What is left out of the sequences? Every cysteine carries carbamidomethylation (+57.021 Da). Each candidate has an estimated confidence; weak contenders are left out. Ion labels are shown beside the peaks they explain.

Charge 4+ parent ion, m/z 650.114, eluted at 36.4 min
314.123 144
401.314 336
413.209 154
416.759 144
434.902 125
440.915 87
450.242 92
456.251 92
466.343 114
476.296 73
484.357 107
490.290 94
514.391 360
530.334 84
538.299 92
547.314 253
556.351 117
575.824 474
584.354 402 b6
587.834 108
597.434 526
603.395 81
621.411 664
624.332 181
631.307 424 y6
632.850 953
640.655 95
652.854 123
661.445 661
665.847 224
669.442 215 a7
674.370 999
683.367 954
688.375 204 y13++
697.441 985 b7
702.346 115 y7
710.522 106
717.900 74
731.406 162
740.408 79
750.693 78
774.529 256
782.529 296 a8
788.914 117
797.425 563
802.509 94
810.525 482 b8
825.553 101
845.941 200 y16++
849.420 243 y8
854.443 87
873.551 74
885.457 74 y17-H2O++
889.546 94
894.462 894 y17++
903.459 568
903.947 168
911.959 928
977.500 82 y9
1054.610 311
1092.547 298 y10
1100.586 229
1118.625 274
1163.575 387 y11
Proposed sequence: ARGVSLLLPTDVVIADKFAPDANSK
Posterior probability: 90%
Other possibilities: none found
Modified residues: none; Calculated monoisotopic mass: 2596.4225 Da; Matched intensity: 29%; Bonds covered: 11 of 24; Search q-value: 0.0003; Measured neutral mass: 2596.427 Da; Order not shown by the fragments: A1-L6, T10-V12, V13-I14, P20-K25

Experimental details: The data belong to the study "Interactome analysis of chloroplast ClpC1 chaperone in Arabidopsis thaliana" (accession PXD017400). This sample is of Arabidopsis thaliana origin. Sample conditions: material: rosette leaf, StrepTactin affinity eluate. enzyme=trypsin. Spectrometer: Q Exactive.